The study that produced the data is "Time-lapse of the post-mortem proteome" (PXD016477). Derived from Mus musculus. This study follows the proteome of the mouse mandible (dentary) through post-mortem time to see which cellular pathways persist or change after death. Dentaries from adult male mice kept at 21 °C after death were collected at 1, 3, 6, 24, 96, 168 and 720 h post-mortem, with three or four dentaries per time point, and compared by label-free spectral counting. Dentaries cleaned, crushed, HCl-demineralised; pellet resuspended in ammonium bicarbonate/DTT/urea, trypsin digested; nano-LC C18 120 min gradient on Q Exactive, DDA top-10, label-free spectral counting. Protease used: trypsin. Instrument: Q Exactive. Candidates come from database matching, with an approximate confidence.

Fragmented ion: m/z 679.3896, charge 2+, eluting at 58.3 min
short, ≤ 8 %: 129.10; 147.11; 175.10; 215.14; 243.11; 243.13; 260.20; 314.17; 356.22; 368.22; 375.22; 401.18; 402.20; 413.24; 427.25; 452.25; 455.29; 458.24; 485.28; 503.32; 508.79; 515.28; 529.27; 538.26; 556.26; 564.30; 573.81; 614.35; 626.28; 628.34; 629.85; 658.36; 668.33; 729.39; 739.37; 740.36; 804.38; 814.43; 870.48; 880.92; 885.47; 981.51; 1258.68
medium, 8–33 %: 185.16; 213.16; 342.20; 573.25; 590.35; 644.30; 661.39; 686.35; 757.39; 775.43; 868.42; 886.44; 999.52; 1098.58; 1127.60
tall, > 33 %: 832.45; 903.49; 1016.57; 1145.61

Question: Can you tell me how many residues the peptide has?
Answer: Residues: 13.

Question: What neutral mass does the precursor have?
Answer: 1356.765 Da, from (m/z − 1.00728) × 2.

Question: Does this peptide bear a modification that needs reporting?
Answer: No.

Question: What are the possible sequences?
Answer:
- VLELAGNASKDLK (prob. 99%)

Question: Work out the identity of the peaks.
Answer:
- 903.49: y9
- 832.45: y8
- 1145.61: y11
- 1016.57: y10
- 1127.60: y11-H2O
- 1098.58: b11
- 342.20: b3
- 213.16: b2
- 185.16: a2
- 590.35: y5
- 661.39: y6
- 775.43: y7
- 508.79: y10++
- 260.20: y2
- 243.13: internal LE
- 503.32: y4
- 629.85: y12++
- 564.30: y11-H2O++
- 215.14: internal LE-CO
- 885.47: y9-H2O
- 356.22: internal LEL
- 375.22: y3
- 452.25: y9++
- 129.10: y1-H2O
- 427.25: internal LELA
- 147.11: y1
- 243.11: internal AGN
- 402.20: internal ASKD

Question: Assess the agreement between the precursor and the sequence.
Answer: Theory gives m/z 679.3879; the error is then +2.5 ppm.